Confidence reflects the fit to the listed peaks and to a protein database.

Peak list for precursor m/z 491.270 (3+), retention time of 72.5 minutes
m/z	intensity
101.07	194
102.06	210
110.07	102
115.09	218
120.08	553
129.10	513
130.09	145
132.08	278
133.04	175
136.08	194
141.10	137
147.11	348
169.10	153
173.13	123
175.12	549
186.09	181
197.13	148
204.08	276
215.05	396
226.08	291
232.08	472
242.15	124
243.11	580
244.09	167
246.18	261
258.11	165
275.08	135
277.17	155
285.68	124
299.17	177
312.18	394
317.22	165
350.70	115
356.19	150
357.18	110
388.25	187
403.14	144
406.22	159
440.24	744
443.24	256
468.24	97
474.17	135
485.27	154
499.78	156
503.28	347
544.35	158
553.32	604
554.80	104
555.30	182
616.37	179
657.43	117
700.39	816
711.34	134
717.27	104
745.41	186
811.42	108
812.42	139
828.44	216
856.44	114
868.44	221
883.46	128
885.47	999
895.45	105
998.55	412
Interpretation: no reliable match

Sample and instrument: The sample derives from Dreissena rostriformis bugensis. Recorded for this sample: material: digestive gland. The proteins had been digested by trypsin. Recorded on Q Exactive HF-X.